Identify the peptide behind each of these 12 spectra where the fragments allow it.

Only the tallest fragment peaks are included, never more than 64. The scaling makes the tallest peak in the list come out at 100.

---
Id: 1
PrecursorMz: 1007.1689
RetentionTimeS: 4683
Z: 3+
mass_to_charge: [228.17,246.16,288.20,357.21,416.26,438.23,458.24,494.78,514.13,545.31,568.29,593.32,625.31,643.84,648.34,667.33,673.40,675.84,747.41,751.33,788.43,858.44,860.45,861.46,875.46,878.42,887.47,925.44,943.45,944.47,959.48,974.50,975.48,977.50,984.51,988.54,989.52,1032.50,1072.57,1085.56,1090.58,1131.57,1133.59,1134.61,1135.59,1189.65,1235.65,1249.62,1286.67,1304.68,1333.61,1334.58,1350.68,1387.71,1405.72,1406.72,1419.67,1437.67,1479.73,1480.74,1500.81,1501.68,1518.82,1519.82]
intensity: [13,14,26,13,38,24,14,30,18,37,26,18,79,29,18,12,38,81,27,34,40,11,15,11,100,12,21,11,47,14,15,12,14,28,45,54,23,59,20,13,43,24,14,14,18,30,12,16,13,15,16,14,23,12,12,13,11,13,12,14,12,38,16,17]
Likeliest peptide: VKEYQVETIVDTLC(triox)TNM(ox)LSDKEQLR 90%
Molecular formula: C126H211N33O48S2
Calculated monoisotopic mass: 3018.4526 Da
Explained intensity: 71%
Marked peaks: {"875.46": "y7", "675.84": "y11 2+", "625.31": "y10 2+", "988.54": "y8", "1090.58": "b9", "788.43": "y6", "673.40": "y5", "1501.68": "y12", "416.26": "y3", "545.31": "y4", "751.33": "y12 2+", "494.78": "y8 2+", "1189.65": "b10", "643.84": "b11-H2O 2+", "977.50": "b8", "747.41": "b6", "288.20": "y2", "568.29": "y9 2+", "438.23": "y7 2+", "1350.68": "y11", "1072.57": "b9-H2O", "593.32": "y10-CH4SO 2+", "514.13": "int. C(triox)TNM(ox)", "648.34": "b5", "1135.59": "y9", "1519.82": "b13 13C", "1518.82": "b13", "1249.62": "y10", "1304.68": "b11", "959.48": "b8-H2O", "228.17": "b2", "1286.67": "b11-H2O", "357.21": "b3", "1406.72": "b12 13C", "1437.67": "y12-CH4SO", "1500.81": "b13-H2O", "1387.71": "b12-H2O", "1405.72": "b12", "667.33": "y11-NH3 2+", "858.44": "b7-H2O"}

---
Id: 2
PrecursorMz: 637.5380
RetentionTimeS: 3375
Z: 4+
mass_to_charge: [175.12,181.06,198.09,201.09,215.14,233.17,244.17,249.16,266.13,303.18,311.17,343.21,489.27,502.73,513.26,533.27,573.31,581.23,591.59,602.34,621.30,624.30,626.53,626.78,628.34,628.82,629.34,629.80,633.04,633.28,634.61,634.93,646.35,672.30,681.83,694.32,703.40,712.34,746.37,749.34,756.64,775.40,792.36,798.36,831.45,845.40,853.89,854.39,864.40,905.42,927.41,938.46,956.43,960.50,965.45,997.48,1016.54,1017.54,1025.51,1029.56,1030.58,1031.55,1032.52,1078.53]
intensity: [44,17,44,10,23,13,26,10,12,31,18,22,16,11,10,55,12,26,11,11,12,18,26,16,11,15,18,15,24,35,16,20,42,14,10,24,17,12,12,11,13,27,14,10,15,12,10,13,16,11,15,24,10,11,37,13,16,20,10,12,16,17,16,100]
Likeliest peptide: HQEGEIFDTEKEKYEITEQR with a calcium ion in place of two protons (+37.947 Da); the site is not settled 90%
Marked peaks: {"533.27": "y4", "175.12": "y1", "198.09": "b3 2+", "646.35": "y5", "633.28": "parent-NH3 4+", "303.18": "y2", "775.40": "y6", "581.23": "b5", "938.46": "y7", "633.04": "parent-H2O 4+", "694.32": "b6", "634.61": "b15 3+", "927.41": "y14 2+", "672.30": "b16 3+", "854.39": "y13 2+ 13C", "266.13": "b2", "628.34": "y5-H2O", "591.59": "b14 3+", "853.89": "y13 2+", "956.43": "b8"}

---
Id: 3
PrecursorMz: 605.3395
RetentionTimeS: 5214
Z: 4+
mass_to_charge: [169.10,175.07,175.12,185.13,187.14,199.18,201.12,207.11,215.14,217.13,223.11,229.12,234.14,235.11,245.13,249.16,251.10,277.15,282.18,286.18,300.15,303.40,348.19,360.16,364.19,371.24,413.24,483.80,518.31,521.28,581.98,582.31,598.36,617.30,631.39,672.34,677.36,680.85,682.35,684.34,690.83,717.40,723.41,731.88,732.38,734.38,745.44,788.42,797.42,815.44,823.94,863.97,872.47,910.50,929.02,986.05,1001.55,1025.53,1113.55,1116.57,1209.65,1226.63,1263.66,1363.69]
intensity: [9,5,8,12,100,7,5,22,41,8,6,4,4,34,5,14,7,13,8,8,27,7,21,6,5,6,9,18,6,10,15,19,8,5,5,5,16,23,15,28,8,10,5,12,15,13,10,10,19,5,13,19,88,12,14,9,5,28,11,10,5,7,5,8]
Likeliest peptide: TLAYLLPAIVHINH(cam)QPYLER 55%; TLAYLLPAIVHINHQPYLE(cam)R 15%
The site of the modification is ambiguous.
Marked peaks, taking the likeliest candidate: {"187.14": "a2", "872.47": "y14 2+", "215.14": "b2", "235.11": "int. AY", "207.11": "int. AY-CO", "348.19": "int. LAY", "582.31": "y14 3+ 13C", "677.36": "y5", "581.98": "y14 3+", "682.35": "y10 2+", "732.38": "y11 2+ 13C", "929.02": "y15 2+", "249.16": "int. YL-CO", "277.15": "int. YL", "823.94": "y13 2+", "731.88": "y11 2+", "185.13": "int. LA", "1113.55": "y8", "788.42": "y12 2+", "169.10": "int. PA", "1363.69": "y10", "282.18": "int. LPA", "175.12": "y1", "286.18": "b3", "1226.63": "y9", "518.31": "int. PAIVH", "815.44": "y13-NH3 2+", "631.39": "int. PAIVHI", "1001.55": "b17 2+"}

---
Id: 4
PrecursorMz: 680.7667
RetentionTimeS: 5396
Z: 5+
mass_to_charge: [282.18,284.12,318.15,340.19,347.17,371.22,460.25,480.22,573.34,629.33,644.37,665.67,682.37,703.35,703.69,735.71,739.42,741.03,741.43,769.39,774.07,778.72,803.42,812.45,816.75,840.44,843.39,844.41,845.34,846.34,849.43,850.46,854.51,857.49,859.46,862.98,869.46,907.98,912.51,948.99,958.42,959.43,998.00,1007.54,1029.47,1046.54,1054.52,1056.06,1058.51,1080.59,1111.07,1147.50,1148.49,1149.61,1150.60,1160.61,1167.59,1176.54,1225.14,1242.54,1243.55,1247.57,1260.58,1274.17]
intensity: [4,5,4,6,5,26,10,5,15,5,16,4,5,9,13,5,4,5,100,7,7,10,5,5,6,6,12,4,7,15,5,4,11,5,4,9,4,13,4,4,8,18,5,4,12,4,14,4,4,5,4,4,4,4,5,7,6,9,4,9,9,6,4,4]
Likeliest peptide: (cam)-VLLSLEHGLWAPNLHFHSPNPEIPALLDGR 15%; VLLSLEH(cam)GLWAPNLHFHSPNPEIPALLDGR 5%; VLLSLEHGLWAPNLHFH(cam)SPNPEIPALLDGR 5%; VLLSLEHGLWAPNLH(cam)FHSPNPEIPALLDGR 5%
The site of the modification is ambiguous.
Marked peaks, taking the likeliest candidate: {"741.43": "y7", "371.22": "y7 2+", "644.37": "y6", "573.34": "y5", "854.51": "y8", "460.25": "y4", "774.07": "b20 3+", "1160.61": "b20 2+", "340.19": "int. PEI", "347.17": "y3", "849.43": "b22 3+", "1080.59": "y10", "1046.54": "b18-NH3 2+", "282.18": "int. IPA"}

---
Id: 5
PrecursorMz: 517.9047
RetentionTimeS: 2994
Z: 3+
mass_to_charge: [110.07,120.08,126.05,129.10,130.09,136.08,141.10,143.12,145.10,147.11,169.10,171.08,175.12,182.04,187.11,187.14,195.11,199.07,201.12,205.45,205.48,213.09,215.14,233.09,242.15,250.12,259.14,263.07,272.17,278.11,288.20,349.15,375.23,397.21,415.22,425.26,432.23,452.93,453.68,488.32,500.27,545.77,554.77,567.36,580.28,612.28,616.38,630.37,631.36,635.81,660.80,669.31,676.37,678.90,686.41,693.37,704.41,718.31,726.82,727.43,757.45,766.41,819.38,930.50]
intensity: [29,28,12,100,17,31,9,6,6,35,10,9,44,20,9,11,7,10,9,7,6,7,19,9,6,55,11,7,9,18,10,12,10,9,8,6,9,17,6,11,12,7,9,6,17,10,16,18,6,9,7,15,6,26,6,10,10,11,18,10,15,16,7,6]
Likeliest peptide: VDNDEN(-nh3)EHQLSLR 70%
Marked peaks: {"175.12": "y1", "110.07": "H immonium", "726.82": "y12 2+", "616.38": "y5", "669.31": "y11 2+", "488.32": "y4", "718.31": "y12-NH3 2+", "288.20": "y2", "612.28": "y10 2+", "375.23": "y3", "554.77": "y9 2+", "187.11": "a2", "545.77": "y9-H2O 2+", "660.80": "y11-NH3 2+"}

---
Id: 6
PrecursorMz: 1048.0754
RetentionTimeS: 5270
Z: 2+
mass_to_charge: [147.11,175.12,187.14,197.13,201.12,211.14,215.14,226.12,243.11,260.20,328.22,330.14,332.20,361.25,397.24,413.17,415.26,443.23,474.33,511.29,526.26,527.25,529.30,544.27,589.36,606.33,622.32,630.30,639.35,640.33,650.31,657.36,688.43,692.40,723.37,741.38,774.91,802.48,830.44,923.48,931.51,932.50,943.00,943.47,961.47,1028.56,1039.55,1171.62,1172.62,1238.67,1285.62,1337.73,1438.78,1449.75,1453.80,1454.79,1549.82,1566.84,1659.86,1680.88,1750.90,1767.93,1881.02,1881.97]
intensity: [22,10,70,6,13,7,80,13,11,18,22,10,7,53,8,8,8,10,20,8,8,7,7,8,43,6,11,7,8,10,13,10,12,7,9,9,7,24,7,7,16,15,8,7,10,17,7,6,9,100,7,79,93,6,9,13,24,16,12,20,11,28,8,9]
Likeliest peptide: TILSNQTVD(-h2o)IPENVDITLK 90%
Molecular formula: C92H155N23O32
Calculated monoisotopic mass: 2094.1208 Da
Explained intensity: 81%
Marked peaks: {"1238.67": "y11", "1438.78": "y13", "215.14": "b2", "1337.73": "y12", "187.14": "a2", "361.25": "y3", "589.36": "y5", "1767.93": "y16", "802.48": "y7", "1549.82": "y14-NH3", "147.11": "y1", "328.22": "b3", "474.33": "y4", "1680.88": "y15", "260.20": "y2", "1028.56": "y9", "1566.84": "y14", "931.51": "y8", "932.50": "y17-NH3 2+", "201.12": "int. LS", "688.43": "y6", "1750.90": "y16-NH3", "243.11": "int. NQ", "640.33": "b6-NH3", "443.23": "int. LSNQ", "330.14": "int. SNQ", "657.36": "b6", "741.38": "b7-NH3", "415.26": "b4", "511.29": "b5-H2O", "397.24": "b4-H2O", "1881.02": "y17", "639.35": "b6-H2O", "529.30": "b5", "1039.55": "parent-NH3 2+", "774.91": "y14-H2O 2+", "211.14": "int. IP", "197.13": "b2-H2O"}

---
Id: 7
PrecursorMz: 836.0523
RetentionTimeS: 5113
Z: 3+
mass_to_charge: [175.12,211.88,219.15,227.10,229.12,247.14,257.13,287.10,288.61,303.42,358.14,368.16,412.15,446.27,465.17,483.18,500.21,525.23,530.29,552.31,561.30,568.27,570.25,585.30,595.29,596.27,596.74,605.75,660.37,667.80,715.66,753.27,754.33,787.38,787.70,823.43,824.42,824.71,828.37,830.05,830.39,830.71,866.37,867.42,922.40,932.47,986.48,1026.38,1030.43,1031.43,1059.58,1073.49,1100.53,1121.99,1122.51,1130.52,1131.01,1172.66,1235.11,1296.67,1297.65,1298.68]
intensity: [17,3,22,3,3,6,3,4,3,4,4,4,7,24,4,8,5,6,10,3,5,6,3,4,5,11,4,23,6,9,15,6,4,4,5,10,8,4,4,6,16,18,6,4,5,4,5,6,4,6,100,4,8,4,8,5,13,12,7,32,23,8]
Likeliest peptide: FVDGLMIHSGDPVNYYVDTAVR + a calcium ion in place of two protons (+37.947 Da) (site open) 40%
Marked peaks: {"1296.67": "y11", "446.27": "y4", "605.75": "b11 2+", "219.15": "a2", "175.12": "y1", "830.39": "parent-NH3 3+", "715.66": "y19 3+", "1131.01": "y20 2+ 13C", "823.43": "y7", "1100.53": "y9", "830.05": "parent-H2O 3+", "247.14": "b2", "660.37": "y6", "1130.52": "y20 2+", "922.40": "y16 2+", "986.48": "y8", "561.30": "y5", "1121.99": "y20-NH3 2+", "596.74": "b11-H2O 2+"}

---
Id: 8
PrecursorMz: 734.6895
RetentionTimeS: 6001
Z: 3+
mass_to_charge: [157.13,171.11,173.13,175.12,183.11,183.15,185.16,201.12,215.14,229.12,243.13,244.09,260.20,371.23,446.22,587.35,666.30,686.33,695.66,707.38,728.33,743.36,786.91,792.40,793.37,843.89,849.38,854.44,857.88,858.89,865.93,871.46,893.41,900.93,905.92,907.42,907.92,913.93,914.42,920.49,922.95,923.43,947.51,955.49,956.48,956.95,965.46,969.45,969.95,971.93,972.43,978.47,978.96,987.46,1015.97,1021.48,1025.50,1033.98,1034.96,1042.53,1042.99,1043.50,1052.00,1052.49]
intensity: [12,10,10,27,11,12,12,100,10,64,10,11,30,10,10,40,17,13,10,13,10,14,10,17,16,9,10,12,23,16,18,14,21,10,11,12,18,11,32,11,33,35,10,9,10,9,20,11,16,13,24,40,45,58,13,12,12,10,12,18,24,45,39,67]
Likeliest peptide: VEENFVILFSDLTMHELK with a calcium ion in place of two protons (+37.947 Da) (unlocalised) 90%
Marked peaks: {"201.12": "a2", "1052.49": "y17 2+ 13C", "229.12": "b2", "987.46": "y16 2+", "1043.50": "y17-NH3 2+", "978.96": "y16-NH3 2+", "978.47": "y16-H2O 2+", "1052.00": "y17 2+", "922.95": "y15 2+", "914.42": "y15-NH3 2+", "260.20": "y2", "1042.99": "y17-H2O 2+", "972.43": "b16 2+ 13C", "865.93": "y14 2+", "907.92": "b15 2+ 13C", "792.40": "y13 2+", "871.46": "y7", "686.33": "y11 2+", "971.93": "b16 2+", "907.42": "b15 2+", "854.44": "y7-NH3", "913.93": "y15-H2O 2+", "244.09": "int. EN", "215.14": "int. LT", "371.23": "y3-H2O", "243.13": "int. EL"}

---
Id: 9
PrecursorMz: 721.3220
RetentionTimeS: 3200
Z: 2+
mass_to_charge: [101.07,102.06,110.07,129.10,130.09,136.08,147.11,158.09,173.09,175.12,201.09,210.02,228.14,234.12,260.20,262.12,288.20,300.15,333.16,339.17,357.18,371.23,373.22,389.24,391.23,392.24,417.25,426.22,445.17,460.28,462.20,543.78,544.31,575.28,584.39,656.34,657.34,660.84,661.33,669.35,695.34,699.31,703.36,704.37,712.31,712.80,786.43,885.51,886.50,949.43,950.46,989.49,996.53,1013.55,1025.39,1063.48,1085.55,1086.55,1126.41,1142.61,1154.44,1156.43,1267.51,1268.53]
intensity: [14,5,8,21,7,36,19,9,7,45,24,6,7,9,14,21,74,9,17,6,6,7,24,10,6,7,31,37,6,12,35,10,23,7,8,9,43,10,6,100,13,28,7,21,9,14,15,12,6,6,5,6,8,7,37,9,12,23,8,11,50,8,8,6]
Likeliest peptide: TN(-nh3)YNDRYDEIR 55%; TNYN(-nh3)DRYDEIR 15%
The site of the modification is ambiguous.
Marked peaks, taking the likeliest candidate: {"288.20": "y2", "1154.44": "b9", "175.12": "y1", "1025.39": "b8", "426.22": "y6 2+", "136.08": "Y immonium", "417.25": "y3", "712.80": "parent-NH3 2+", "695.34": "y5", "158.09": "y1-NH3", "712.31": "parent-H2O 2+", "1063.48": "y8-NH3", "339.17": "y5-H2O 2+", "949.43": "y7-NH3", "102.06": "E immonium"}

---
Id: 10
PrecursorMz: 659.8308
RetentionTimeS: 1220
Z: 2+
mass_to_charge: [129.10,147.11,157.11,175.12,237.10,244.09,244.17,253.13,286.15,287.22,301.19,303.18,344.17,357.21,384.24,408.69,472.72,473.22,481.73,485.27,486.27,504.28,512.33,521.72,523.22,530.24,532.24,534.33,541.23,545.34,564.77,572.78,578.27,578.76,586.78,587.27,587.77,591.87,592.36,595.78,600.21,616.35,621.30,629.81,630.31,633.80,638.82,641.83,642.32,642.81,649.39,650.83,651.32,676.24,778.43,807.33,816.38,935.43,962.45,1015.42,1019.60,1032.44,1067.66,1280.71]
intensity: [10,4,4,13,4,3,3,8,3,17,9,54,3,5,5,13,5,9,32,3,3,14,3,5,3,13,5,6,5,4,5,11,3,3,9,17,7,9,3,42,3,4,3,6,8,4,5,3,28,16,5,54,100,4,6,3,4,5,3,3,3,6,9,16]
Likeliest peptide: RLNKHEENLK with a calcium ion in place of two protons (+37.947 Da); the site is not settled 90%
Marked peaks: {"651.32": "parent-NH3 2+", "650.83": "parent-H2O 2+", "530.24": "b8 2+", "572.78": "y9-H2O 2+", "129.10": "y1-H2O", "586.78": "b9 2+", "473.22": "b7 2+", "1032.44": "y8-NH3", "778.43": "b6", "384.24": "b3", "357.21": "y3-NH3", "649.39": "b5", "541.23": "y4", "521.72": "b8-NH3 2+", "935.43": "y7", "147.11": "y1", "807.33": "y6", "512.33": "b4", "578.27": "b9-NH3 2+", "523.22": "y4-H2O"}

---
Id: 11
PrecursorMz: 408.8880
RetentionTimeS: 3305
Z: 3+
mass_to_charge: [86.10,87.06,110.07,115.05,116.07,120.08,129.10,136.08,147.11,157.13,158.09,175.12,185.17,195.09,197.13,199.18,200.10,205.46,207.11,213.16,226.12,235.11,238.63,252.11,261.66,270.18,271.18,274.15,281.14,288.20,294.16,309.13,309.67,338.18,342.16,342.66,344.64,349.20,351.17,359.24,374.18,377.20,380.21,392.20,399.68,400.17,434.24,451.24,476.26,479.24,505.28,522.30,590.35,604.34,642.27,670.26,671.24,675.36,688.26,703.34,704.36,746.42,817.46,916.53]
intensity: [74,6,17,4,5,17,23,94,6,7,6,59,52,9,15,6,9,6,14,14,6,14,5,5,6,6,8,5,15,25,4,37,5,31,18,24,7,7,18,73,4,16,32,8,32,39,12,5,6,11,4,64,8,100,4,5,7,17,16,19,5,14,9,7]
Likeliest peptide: GGGHVAQ(-nh3)IYAIR 75%
Marked peaks: {"136.08": "Y immonium", "86.10": "L/I immonium", "359.24": "y3", "522.30": "y4", "175.12": "y1", "309.13": "b4", "288.20": "y2", "110.07": "H immonium", "281.14": "a4", "207.11": "int. YA-CO", "235.11": "int. YA", "746.42": "y6", "479.24": "b6", "195.09": "int. GH", "817.46": "y7", "271.18": "y2-NH3", "916.53": "y8", "261.66": "y4 2+", "158.09": "y1-NH3", "87.06": "a2", "252.11": "int. GGH", "451.24": "a6", "115.05": "b2", "294.16": "int. GHV"}

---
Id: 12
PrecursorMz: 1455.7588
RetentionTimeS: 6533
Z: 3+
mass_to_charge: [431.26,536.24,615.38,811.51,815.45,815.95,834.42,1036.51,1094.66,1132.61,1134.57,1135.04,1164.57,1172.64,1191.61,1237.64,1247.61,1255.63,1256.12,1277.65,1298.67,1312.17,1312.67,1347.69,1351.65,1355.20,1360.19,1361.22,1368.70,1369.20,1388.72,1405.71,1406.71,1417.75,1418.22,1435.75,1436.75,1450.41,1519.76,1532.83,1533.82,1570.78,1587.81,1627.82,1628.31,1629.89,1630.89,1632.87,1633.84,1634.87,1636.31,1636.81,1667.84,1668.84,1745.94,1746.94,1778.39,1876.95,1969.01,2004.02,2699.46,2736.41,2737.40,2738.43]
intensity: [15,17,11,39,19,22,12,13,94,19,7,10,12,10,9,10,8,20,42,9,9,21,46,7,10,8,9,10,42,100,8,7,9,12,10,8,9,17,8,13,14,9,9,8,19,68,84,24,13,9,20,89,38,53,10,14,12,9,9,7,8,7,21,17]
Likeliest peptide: VNLSQDLEHQLQNIIQELNLEILPPPEDPSVPVALNIGK + a calcium ion in place of two protons (+37.947 Da) (site open) 40%
Marked peaks: {"1369.20": "b23 2+ 13C", "1094.66": "y11", "1630.89": "y16 13C", "1629.89": "y16", "1312.67": "b22 2+ 13C", "1368.70": "b23 2+", "811.51": "y8", "815.95": "y16 2+ 13C", "1312.17": "b22 2+", "2737.40": "b23 13C", "1636.31": "b28 2+", "1255.63": "b21 2+", "1628.31": "b28-NH3 2+ 13C", "815.45": "y16 2+", "536.24": "int. PPPED", "431.26": "y4", "1746.94": "b15 13C", "1532.83": "y15", "1036.51": "b9", "1164.57": "b10", "615.38": "y6", "1237.64": "y23-H2O 2+", "1745.94": "b15", "1277.65": "b11", "1360.19": "b23-NH3 2+", "1406.71": "b12 13C", "1519.76": "b13", "1627.82": "b28-NH3 2+", "1134.57": "b19 2+", "2736.41": "b23", "1405.71": "b12"}

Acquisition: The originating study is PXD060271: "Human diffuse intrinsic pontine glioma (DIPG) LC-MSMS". Material from Homo sapiens was analysed. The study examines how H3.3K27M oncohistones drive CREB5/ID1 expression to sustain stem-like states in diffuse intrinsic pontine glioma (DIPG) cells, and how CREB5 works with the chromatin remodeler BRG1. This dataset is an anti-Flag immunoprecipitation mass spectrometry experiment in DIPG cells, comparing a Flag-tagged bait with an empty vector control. Whole cell lysates pulled down with anti-Flag affinity gel; eluates run on SDS-PAGE, Coomassie-stained, all bands excised and in-gel digested; LC-MS/MS on Q Exactive HF; proteins searched against human UniProt at 1% FDR. Proteolysis: trypsin. Fragment spectra were generated by HCD and measured on Q Exactive HF.